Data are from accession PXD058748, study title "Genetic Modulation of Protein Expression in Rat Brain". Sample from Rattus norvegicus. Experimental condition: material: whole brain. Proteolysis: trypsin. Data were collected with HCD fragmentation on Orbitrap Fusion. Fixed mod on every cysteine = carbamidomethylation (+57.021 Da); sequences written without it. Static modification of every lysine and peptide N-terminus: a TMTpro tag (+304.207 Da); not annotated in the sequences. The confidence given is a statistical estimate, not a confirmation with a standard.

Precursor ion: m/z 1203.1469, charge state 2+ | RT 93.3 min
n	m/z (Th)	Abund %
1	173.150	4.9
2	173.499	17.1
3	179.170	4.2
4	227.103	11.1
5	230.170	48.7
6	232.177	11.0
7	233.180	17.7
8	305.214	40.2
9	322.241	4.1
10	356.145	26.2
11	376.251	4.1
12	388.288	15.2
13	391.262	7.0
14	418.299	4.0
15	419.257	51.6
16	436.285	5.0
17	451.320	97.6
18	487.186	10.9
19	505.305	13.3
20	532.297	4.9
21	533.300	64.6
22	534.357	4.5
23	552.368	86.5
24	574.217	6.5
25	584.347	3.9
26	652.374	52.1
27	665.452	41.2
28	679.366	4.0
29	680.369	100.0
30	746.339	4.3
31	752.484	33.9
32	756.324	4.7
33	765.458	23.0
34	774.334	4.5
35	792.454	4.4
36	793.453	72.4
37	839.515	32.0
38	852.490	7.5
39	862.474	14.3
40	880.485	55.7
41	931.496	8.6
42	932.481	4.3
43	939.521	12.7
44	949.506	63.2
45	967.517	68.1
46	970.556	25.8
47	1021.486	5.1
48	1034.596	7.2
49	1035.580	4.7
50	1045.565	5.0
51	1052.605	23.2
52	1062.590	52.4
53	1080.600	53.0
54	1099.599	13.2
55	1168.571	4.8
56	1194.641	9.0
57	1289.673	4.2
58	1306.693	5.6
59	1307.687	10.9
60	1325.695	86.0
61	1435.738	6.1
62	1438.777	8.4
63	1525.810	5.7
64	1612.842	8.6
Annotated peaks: 451.320 y1 | 552.368 y2 | 665.452 y3 | 752.484 y4 | 839.515 y5 | 970.556 y6 | 1099.599 y7 | 1325.695 y9 | 1438.777 y10 | 1525.810 y11 | 1612.842 y12 | 419.257 b1 | 533.300 b2 | 680.369 b3 | 793.453 b4 | 880.485 b5 | 967.517 b6 | 1080.600 b7 | 1306.693 b9 | 1435.738 b10 | 534.357 y2-H2O | 1307.687 y9-H2O | 862.474 b5-H2O | 949.506 b6-H2O | 1062.590 b7-H2O | 1289.673 b9-NH3 | 391.262 a1 | 505.305 a2 | 652.374 a3 | 765.458 a4 | 852.490 a5 | 939.521 a6 | 1052.605 a7 | 1194.641 p-NH3^2 | 227.103 PE internal | 356.145 PEE internal | 487.186 PEEM internal | 574.217 PEEMS internal | 305.214 whole tag
Proposed peptide: NNFLSSLPEEMSSLTK
ID confidence: near certain
Mods: only the fixed ones; Theoretical neutral mass: 2404.2805 Da; Error: -0.5 ppm; Bond coverage: 14 of 15; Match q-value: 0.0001; Protein match: Leucine rich repeat containing 40 (Lrrc40, A0A8I6GL58); Protein's organism: Rattus norvegicus; Neutral mass: 2404.279 Da